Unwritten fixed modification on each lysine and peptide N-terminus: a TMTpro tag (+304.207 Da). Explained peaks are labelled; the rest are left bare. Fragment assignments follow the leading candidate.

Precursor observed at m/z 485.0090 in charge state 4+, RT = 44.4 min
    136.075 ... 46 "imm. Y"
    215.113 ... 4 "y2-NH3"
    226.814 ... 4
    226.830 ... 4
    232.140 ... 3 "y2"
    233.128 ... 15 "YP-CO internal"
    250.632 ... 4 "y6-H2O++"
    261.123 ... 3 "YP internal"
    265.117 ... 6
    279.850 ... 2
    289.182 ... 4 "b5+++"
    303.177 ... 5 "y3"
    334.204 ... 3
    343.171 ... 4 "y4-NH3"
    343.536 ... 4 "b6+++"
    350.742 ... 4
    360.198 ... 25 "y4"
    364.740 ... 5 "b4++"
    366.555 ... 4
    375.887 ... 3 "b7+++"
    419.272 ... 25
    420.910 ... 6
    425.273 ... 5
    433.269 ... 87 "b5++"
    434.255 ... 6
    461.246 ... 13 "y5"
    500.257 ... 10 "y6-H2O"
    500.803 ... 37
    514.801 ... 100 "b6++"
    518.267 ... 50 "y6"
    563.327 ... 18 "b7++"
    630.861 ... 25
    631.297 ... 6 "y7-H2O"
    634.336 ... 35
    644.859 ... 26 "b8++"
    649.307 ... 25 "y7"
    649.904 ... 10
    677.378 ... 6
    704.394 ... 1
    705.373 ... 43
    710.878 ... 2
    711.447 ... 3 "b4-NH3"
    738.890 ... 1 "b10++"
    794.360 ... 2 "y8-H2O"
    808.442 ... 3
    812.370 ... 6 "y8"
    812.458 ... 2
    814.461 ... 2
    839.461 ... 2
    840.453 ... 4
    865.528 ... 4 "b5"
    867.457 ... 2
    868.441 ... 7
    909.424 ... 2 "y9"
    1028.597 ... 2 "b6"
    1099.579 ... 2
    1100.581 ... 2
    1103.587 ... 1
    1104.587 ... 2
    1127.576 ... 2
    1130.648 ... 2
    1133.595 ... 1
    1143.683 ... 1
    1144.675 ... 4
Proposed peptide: GRPLHYPYMGTGAGR
Assignment confidence: 0.99
PTMs: only the fixed ones; Formula: C80[13C]7H134N24[15N]2O22S; Theoretical neutral mass: 1936.0062 Da; Error: +0.3 ppm; Intensity explained: 64%; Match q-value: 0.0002; Organism: Bdellovibrio bacteriovorus; Precursor neutral mass: 1936.007 Da; Order not fixed by the main ion series: G1-L4, G14-R15

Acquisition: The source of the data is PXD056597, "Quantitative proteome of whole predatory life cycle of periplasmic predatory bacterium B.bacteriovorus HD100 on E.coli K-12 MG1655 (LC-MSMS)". Sample organism: Bdellovibrio bacteriovorus HD100. Experimental condition: strain: HD100 and K-12 MG1655; material: cell pellet; genotype: wild type; medium: Ca/HEPES buffer. Protein digestion was performed with trypsin. Acquisition was done on Orbitrap Fusion Lumos.